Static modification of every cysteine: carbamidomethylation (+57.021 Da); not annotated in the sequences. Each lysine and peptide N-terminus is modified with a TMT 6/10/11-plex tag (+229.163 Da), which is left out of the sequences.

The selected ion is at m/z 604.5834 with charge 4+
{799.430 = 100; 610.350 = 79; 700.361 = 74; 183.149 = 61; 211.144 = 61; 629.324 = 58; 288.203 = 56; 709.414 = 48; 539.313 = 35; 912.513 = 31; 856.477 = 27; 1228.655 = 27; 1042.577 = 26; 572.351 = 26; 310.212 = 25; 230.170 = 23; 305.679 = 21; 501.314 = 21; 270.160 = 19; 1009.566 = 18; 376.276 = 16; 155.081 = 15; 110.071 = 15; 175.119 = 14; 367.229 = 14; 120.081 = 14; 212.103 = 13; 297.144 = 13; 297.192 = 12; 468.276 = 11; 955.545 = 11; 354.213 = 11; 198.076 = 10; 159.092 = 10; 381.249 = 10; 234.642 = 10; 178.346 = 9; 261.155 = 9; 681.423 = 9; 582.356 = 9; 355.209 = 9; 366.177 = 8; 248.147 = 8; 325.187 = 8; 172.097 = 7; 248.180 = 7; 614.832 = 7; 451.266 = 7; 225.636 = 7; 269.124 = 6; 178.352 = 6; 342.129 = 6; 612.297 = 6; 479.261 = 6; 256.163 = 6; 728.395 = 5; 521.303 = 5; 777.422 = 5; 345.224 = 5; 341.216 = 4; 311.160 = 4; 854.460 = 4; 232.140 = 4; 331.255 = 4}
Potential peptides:
- HTAAVPGPGGIWSVFHAGVIGR (99%)
Modified residues: only the fixed ones
Theoretical neutral mass: 2414.3174 Da
Mass error: -5.3 ppm
Intensity explained: 46%
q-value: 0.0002
Stretches of unproven order: P6-P8, G9-I11, F15-H16, G18-V19
Ion assignments: y1 (175.119) | y2 (232.140) | y3 (345.224) | y5 (501.314) | y6 (572.351) | y8 (856.477) | y9 (955.545) | y10 (1042.577) | y11 (1228.655) | y11(2+) (614.832) | y14(2+) (728.395) | b1 (367.229) | b2 (468.276) | b2(2+) (234.642) | b3 (539.313) | b3(2+) (270.160) | b4 (610.350) | b4(2+) (305.679) | b5 (709.414) | b5(2+) (355.209) | b2-18(2+) (225.636) | b3-18 (521.303) | b3-18(2+) (261.155) | a4 (582.356) | a5 (681.423) | internal-GPG (212.103) | internal-GPGG (269.124) | internal-AVPG (325.187) | internal-AGVI (341.216) | internal-PGPGG (366.177) | internal-PGPGGI (479.261) | Imm-H (110.071) | Imm-F (120.081) | Imm-W (159.092) | tag ion (230.170)

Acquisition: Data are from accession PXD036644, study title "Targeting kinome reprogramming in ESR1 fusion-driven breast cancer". Species listed for the study: Homo sapiens and Mus musculus. Conditions of this sample: material: patient-derived xenograft tumor; clinical group: ER-positive breast cancer; fraction: 04. Proteolysis: trypsin. Note that the data were acquired on LTQ Orbitrap with HCD fragmentation.